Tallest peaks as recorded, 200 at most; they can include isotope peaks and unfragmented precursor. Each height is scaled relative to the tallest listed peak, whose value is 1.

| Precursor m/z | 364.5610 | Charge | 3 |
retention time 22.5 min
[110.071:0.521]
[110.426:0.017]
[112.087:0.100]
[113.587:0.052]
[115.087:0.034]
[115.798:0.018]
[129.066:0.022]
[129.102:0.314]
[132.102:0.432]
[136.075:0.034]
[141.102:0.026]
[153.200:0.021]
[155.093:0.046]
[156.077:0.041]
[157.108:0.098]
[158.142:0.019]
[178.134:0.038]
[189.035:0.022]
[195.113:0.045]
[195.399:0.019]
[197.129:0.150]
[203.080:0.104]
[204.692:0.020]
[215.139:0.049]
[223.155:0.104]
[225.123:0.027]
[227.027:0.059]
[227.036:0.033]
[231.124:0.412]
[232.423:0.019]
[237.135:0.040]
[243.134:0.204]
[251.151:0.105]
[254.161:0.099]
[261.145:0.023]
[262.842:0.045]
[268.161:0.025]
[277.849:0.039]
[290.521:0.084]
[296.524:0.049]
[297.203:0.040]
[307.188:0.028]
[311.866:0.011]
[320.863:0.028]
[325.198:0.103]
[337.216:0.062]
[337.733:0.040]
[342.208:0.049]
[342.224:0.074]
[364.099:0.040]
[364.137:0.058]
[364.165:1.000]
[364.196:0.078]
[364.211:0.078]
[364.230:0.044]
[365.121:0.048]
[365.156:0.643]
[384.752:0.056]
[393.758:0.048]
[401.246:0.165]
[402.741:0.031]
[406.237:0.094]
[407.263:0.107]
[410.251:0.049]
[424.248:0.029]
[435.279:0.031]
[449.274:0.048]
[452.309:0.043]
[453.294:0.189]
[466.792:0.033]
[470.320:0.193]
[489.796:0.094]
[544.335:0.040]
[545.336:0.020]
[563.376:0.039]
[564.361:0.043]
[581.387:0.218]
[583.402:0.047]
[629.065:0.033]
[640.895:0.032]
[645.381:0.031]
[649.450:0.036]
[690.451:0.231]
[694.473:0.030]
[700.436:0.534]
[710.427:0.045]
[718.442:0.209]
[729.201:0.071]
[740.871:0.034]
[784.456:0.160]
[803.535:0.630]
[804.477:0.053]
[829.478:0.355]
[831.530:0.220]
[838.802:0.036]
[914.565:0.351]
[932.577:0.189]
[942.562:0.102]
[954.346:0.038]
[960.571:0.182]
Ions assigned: 132.10 = y1; 261.15 = y2; 254.16 = b2; 325.20 = b3; 453.29 = b4; 581.39 = b5; 718.44 = b6; 831.53 = b7; 960.57 = b8; 243.13 = y2-H2O; 237.14 = b2-NH3; 307.19 = b3-H2O; 435.28 = b4-H2O; 563.38 = b5-H2O; 564.36 = b5-NH3; 700.44 = b6-H2O; 407.26 = b7-H2O(2+); 942.56 = b8-H2O; 297.20 = a3; 690.45 = a6; 803.54 = a7; 932.58 = a8; 110.07 = imm. H; 112.09 = imm. R-NH3
Hits:
1) RPAKKHLEL (prob. 0.99)
Modifications: none
Elemental formula: C49H86N16O12
Intensity explained: 40%
Protein match: U3 small nucleolar RNA-associated protein 15 homolog (UTP15, Q8TED0)
Residues: 355-363
Protein's organism: Homo sapiens
Observed mass: 1090.661 Da
Order taken from the database: R1-P2

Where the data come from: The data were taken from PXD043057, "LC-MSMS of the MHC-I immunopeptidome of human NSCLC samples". Material from Homo sapiens was analysed. Experimental condition: material: lung tumor tissue; clinical group: non-small cell lung carcinoma; extract: MHC class I immunoprecipitation (W6/32), eluted peptides. The peptides were analyzed without enzymatic digestion. Run on orbitrap.